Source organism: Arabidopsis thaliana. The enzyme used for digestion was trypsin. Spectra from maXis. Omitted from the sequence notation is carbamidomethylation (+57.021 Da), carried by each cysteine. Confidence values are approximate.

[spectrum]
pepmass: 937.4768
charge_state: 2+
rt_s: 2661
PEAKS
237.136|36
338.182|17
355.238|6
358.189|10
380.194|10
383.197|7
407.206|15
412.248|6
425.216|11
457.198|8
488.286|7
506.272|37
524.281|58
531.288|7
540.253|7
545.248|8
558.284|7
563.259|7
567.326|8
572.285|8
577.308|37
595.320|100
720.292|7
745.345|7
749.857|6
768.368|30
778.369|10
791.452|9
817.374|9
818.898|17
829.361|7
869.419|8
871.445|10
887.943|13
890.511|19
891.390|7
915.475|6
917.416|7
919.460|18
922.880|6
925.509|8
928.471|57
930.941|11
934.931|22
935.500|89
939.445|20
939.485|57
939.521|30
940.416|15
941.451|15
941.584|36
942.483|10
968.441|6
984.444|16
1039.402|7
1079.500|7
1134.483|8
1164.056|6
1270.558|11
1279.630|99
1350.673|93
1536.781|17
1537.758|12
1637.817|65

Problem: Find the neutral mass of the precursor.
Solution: From (m/z − 1.00728) × 2 we get 1872.939 Da.

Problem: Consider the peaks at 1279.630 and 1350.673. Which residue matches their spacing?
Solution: Observed difference: 71.043. Matching residue: alanine (A). Residue mass: 71.037.

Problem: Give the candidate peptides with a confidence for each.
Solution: VHTSVAPVVTDLGEMYR (confidence 99%)

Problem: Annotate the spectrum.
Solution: 237.136 b2 | 338.182 b3 | 407.206 b4-H2O | 425.216 b4 | 506.272 b5-H2O | 524.281 b5 | 567.326 a6 | 577.308 b6-H2O | 595.320 b6 | 768.368 y6 | 791.452 b8 | 887.943 y16^2+ | 890.511 b9 | 928.471 precursor-H2O^2+ | 984.444 y8 | 1279.630 y11 | 1350.673 y12 | 1536.781 b15 | 1637.817 y15

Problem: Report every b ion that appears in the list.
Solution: b2, b3, b4, b5, b6, b8, b9 and b15.

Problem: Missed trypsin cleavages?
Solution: Missed cleavages: none.

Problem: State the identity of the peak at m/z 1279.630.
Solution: m/z 1279.630: y11, the last 11 residues (PVVTDLGEMYR), charge 1+.